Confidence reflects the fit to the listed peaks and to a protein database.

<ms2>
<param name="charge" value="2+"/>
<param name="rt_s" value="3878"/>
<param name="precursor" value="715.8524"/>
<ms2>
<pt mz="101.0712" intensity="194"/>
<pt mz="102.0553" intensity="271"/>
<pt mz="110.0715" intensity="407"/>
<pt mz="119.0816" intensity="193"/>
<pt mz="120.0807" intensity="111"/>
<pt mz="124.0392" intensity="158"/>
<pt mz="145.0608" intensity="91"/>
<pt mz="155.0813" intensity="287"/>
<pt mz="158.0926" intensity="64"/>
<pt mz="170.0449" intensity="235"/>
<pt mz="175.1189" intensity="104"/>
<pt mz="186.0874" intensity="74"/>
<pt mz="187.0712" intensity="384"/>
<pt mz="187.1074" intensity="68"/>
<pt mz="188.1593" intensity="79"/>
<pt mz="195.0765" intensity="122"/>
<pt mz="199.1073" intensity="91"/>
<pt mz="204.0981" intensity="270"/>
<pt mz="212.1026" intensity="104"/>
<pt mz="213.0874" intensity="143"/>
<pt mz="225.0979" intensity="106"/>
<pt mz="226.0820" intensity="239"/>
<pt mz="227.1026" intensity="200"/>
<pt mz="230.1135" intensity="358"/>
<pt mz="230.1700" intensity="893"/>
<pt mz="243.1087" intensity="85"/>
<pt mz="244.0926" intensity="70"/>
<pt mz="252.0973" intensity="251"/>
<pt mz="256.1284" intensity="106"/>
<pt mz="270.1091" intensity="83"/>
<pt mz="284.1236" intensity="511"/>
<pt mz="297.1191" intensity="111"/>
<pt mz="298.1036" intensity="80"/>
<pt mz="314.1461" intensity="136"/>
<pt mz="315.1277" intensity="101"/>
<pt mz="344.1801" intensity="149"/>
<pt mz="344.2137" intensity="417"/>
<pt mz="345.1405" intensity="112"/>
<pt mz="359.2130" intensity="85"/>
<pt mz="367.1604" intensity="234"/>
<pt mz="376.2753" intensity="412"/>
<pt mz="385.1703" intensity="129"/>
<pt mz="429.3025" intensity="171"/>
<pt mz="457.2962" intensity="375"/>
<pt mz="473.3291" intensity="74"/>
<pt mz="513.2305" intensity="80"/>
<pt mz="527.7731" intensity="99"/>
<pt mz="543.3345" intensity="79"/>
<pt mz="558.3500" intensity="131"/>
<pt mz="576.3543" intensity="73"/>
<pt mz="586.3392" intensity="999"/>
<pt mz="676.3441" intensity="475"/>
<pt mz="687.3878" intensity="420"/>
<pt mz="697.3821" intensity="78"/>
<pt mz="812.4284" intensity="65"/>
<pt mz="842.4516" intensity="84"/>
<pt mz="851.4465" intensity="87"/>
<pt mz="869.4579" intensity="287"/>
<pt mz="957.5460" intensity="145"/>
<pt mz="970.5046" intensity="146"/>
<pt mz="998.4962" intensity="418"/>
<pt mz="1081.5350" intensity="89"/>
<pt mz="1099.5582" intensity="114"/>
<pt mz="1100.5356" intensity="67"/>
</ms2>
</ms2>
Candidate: [+229.1629]-NLEEPGETQNA (0.99)
PTMs: a TMT 6/10/11-plex tag on the N-terminus; Formula: C56[13C]4H96N15[15N]O24; Theoretical neutral mass: 1429.6888 Da; Matched intensity: 49%; Bonds covered: 8 of 10; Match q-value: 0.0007; Precursor neutral mass: 1429.690 Da; Termini: one end was not made by the enzyme
Assignments: 101.0712 immonium Q; 102.0553 immonium E; 186.0874 y2-H2O; 187.0712 y2-NH3; 204.0981 y2; 230.1700 intact tag; 284.1236 internal-EPG; 314.1461 y3-H2O; 315.1277 y3-NH3; 344.2137 b1; 385.1703 internal-PGET; 429.3025 a2; 457.2962 b2; 513.2305 internal-PGETQ; 558.3500 a3; 586.3392 b3; 812.4284 b5; 851.4465 b6-H2O; 869.4579 b6; 970.5046 a7; 998.4962 b7; 1081.5350 b8-H2O; 1099.5582 b8

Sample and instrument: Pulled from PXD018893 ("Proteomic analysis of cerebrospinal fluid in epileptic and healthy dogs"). Origin (species): Canis lupus familiaris. Experimental condition: material: cerebrospinal fluid. Peptides were generated by digestion with trypsin. The peptides were measured on Q Exactive Plus.